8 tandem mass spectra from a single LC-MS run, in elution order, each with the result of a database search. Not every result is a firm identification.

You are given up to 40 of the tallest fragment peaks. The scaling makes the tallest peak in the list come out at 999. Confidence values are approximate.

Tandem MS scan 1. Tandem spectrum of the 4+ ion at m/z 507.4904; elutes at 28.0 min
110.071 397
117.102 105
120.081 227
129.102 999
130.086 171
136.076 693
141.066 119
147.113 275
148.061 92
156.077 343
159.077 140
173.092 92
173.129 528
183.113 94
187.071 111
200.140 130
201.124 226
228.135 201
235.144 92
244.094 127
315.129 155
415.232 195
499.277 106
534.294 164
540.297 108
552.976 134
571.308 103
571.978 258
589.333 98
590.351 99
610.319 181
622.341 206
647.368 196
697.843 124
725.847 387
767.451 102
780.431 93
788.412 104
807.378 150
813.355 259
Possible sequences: {"ADQVYGDQDMHEVVRKH": 0.90}
Chemical formula: C85H131N27O29S; Monoisotopic mass: 2025.9327 Da; Residues the ladder does not order: A1-D2, G6-H11, E12-K16
Matched peaks: 136.076 -> immonium Y | 110.071 -> immonium H | 725.847 -> y12^2 | 156.077 -> y1 | 315.129 -> b3 | 807.378 -> y13^2 | 159.077 -> a2 | 187.071 -> b2 | 767.451 -> y6

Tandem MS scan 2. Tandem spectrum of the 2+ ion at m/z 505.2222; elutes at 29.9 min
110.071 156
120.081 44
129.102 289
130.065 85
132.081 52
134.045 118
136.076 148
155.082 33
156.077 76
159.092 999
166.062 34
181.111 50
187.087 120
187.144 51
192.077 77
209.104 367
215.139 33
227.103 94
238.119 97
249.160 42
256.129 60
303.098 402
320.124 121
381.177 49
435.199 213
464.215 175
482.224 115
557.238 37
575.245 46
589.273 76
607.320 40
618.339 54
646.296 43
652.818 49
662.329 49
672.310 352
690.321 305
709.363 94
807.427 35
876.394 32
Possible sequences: {"AHPEPGTWD": 0.99}
Chemical formula: C45H60N12O15; Monoisotopic mass: 1008.4301 Da; Residues the ladder does not order: A1-H2, P3-E4, P5-G6
Matched peaks: 159.092 -> immonium W | 209.104 -> b2 | 672.310 -> b7-H2O | 690.321 -> b7 | 435.199 -> b4 | 110.071 -> immonium H | 320.124 -> y2 | 134.045 -> y1 | 482.224 -> int PEPGT | 238.119 -> int PGT-H2O | 227.103 -> int PE | 589.273 -> b6 | 256.129 -> int PGT | 181.111 -> a2 | 662.329 -> a7 | 381.177 -> int PEPG | 575.245 -> y5 | 557.238 -> y5-H2O | 155.082 -> int PG | 876.394 -> b8

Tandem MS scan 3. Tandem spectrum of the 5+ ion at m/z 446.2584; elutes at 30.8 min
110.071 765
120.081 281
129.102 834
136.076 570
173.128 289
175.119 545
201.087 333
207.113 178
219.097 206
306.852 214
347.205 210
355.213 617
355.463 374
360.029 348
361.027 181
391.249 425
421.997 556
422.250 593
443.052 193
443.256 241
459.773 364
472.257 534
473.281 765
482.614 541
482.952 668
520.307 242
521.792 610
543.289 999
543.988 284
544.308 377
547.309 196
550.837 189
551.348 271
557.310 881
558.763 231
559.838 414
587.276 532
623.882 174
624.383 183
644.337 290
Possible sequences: {"ARSLDTHVTKSLHSIIRHR": 0.90}
Chemical formula: C95H163N35O27; Monoisotopic mass: 2226.2458 Da; Residues the ladder does not order: A1-D5, H7-T9, S11-L12, S14-H18
Matched peaks: 543.289 -> b5 | 110.071 -> immonium H | 175.119 -> y1 | 391.249 -> y6^2 | 559.838 -> y9^2 | 459.773 -> y7^2 | 644.337 -> b6 | 306.852 -> y7^3 | 624.383 -> y10^2 13C | 623.882 -> y10^2

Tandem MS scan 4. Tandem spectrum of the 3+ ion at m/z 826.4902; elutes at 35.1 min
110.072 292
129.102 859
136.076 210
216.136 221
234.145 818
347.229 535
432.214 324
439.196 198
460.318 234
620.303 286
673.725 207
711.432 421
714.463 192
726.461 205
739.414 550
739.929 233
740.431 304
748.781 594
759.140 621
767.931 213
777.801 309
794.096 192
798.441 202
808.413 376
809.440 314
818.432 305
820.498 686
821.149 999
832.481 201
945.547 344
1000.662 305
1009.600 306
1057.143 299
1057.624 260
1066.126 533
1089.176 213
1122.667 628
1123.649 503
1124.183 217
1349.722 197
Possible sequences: {"SDVHEVRKVLGEKGKNIKIISK": 0.90}
Chemical formula: C109H193N33O32; Monoisotopic mass: 2476.4489 Da; Residues the ladder does not order: S1-D2, V3-H4, E5-V9, L10-E12, K15-I17, S21-K22
Matched peaks: 129.102 -> y1-H2O | 234.145 -> y2 | 820.498 -> precursor-H2O^3 | 1122.667 -> b20^2 | 759.140 -> y20^3 | 739.414 -> b13^2 | 347.229 -> y3 | 1066.126 -> b19^2 | 945.547 -> b17^2 | 1009.600 -> b18^2 | 1000.662 -> y9 | 110.072 -> immonium H | 1057.624 -> b19-NH3^2 | 460.318 -> y4 | 216.136 -> y2-H2O | 767.931 -> b14^2 | 439.196 -> b4 | 1349.722 -> b12 | 714.463 -> y13^2

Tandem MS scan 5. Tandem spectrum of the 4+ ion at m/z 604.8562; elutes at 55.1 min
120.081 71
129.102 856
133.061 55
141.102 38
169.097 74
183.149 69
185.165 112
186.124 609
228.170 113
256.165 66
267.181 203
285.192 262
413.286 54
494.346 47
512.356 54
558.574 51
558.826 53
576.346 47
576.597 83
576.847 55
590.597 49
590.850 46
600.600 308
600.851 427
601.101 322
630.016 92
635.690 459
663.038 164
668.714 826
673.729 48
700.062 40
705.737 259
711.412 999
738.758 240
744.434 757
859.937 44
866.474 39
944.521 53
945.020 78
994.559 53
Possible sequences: {"GKVKVGVNGFGRIGRLVTRAAFN": 0.60, "another sequence or form": 0.40}
Matched peaks: 711.412 -> y20^3 | 668.714 -> y19^3 | 744.434 -> y21^3 | 186.124 -> b2 | 635.690 -> y18^3 | 600.851 -> y11-NH3^2 | 600.600 -> precursor-NH3^4 | 285.192 -> b3 | 267.181 -> b3-H2O | 228.170 -> int KV | 945.020 -> y18-NH3^2 13C | 169.097 -> b2-NH3 | 120.081 -> immonium F | 256.165 -> int VGV | 133.061 -> y1 | 512.356 -> b5 | 413.286 -> b4 | 944.521 -> y18-NH3^2 | 558.826 -> y21^4 13C | 558.574 -> y21^4 | 590.597 -> y22^4 | 494.346 -> b5-H2O | 590.850 -> y22^4 13C | 866.474 -> y16-NH3^2

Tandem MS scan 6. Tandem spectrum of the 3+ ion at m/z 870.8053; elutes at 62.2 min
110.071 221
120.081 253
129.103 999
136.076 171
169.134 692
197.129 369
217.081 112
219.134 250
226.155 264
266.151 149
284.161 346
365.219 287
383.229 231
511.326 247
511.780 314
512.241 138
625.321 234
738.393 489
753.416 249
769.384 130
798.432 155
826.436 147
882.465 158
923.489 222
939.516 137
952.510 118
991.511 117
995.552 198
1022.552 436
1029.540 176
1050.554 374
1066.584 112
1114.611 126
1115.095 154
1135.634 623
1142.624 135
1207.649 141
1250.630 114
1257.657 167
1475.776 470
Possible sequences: {"PVSVKPGEEVIPKDENGKILFDTV": 0.90}
Chemical formula: C118H192N28O38; Monoisotopic mass: 2609.3952 Da; Residues the ladder does not order: P1-V2, P6-E9, P12-K13, D14-K18, I19-D22, T23-V24
Matched peaks: 169.134 -> a2 | 1135.634 -> b11 | 738.393 -> y13^2 | 1475.776 -> y13 | 1022.552 -> b10 | 1050.554 -> y19^2 | 197.129 -> b2 | 284.161 -> b3 | 511.780 -> b10^2 | 365.219 -> b4-H2O | 226.155 -> int KP | 120.081 -> immonium F | 219.134 -> y2 | 511.326 -> b5 | 625.321 -> int PGEEVI | 383.229 -> b4 | 923.489 -> b9 | 266.151 -> b3-H2O | 1207.649 -> y22^2 | 952.510 -> b18^2 | 1250.630 -> y11 | 217.081 -> int DT

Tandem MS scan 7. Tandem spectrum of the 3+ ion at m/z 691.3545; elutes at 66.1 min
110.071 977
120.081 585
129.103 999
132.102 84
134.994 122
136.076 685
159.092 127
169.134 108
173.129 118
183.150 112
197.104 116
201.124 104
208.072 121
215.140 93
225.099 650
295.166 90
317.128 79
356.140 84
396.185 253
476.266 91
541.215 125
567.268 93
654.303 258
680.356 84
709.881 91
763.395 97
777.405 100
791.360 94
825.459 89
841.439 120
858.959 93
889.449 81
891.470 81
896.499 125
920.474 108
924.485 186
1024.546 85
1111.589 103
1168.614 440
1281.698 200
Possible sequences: {"SHMNALHLGSQANRLFYL": 0.99}
Chemical formula: C92H142N28O25S; Monoisotopic mass: 2071.0422 Da; Residues the ladder does not order: S1-H2, N4-A5, N13-F16
Matched peaks: 110.071 -> immonium H | 136.076 -> immonium Y | 225.099 -> b2 | 120.081 -> immonium F | 1168.614 -> y10 | 654.303 -> b6 | 396.185 -> b7^2 | 1281.698 -> y11 | 924.485 -> y16^2 | 541.215 -> b5 | 896.499 -> y7 | 197.104 -> a2 | 1111.589 -> y9 | 791.360 -> b7 | 858.959 -> y15^2 | 709.881 -> y12^2 | 295.166 -> y2 | 825.459 -> y6 | 1024.546 -> y8 | 132.102 -> y1 | 356.140 -> b3 | 889.449 -> b16^2 | 317.128 -> int MNA

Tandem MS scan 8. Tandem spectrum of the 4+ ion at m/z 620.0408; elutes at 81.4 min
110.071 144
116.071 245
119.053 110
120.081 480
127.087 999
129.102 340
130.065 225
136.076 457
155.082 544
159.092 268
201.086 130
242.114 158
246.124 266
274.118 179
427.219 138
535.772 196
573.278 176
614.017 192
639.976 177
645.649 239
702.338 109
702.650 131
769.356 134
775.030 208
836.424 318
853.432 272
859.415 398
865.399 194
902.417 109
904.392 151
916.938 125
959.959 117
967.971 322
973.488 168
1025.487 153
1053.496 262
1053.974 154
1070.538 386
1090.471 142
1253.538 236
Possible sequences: {"GPSWDPFRDWYPHSRLFDQA": 0.90}
Chemical formula: C116H153N31O31; Monoisotopic mass: 2476.1349 Da; Residues the ladder does not order: G1-P2, P6-Y11, S14-A20
Matched peaks: 127.087 -> a2 | 155.082 -> b2 | 120.081 -> immonium F | 136.076 -> immonium Y | 1070.538 -> y9 | 967.971 -> y15^2 | 836.424 -> y7 | 159.092 -> immonium W | 246.124 -> int SW-CO | 645.649 -> y15^3 | 775.030 -> y18^3 | 535.772 -> y9^2 | 865.399 -> int PFRDWY | 274.118 -> int SW | 973.488 -> y8 | 242.114 -> b3 | 1025.487 -> y16^2 | 110.071 -> immonium H | 201.086 -> y2-NH3 | 702.338 -> int PFRDW

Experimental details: Species listed for the study: Escherichia coli and Homo sapiens. Experimental condition: strain: A549; material: cells. The peptides were analyzed without enzymatic digestion. The peptide ions were fragmented by HCD; the mass spectrometer was Orbitrap Exploris 480.